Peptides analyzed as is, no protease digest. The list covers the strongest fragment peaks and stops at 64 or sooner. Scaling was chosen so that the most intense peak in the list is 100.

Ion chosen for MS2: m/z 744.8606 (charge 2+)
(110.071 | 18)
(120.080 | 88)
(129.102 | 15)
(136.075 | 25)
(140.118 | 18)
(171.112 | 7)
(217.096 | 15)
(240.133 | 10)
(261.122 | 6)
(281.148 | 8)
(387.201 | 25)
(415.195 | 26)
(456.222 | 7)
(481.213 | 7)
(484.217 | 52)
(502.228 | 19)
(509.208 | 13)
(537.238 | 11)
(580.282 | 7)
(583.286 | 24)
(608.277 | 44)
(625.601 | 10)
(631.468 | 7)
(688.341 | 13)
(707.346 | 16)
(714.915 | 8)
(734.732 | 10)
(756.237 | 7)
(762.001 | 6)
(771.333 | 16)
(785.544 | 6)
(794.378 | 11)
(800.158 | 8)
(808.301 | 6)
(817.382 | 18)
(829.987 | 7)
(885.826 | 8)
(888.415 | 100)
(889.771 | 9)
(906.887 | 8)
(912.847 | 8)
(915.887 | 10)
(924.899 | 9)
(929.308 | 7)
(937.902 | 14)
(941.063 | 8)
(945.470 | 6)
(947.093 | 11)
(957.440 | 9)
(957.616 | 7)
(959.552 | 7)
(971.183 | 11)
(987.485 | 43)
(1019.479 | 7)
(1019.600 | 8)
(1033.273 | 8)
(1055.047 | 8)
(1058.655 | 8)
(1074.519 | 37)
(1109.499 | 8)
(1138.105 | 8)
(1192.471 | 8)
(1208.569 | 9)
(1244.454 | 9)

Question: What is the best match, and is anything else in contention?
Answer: (-17.03)-QGVFSVAENGHVYV
Conf.: 99%

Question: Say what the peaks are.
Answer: 110.07 -> imm(H), 120.08 -> imm(F), 136.08 -> imm(Y), 171.11 -> internal-VA, 240.13 -> a3, 281.15 -> y2, 387.20 -> a4, 415.20 -> b4, 484.22 -> b5-H2O, 502.23 -> b5, 583.29 -> b6-H2O, 688.34 -> y6, 817.38 -> y7, 888.42 -> y8, 987.49 -> y9, 1074.52 -> y10, 1109.50 -> b11, 1208.57 -> b12

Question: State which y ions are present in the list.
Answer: y2, y6, y7, y8, y9 and y10.

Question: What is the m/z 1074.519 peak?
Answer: The peak at m/z 1074.519 is the ion y10, which here means the last 10 residues (SVAENGHVYV), charge 1+.

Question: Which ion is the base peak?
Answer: The signal at m/z 888.415 is annotated y8: the last 8 residues (AENGHVYV), charge 1+.

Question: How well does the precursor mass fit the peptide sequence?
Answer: Calculated m/z 744.8595 implies an error of +1.4 ppm.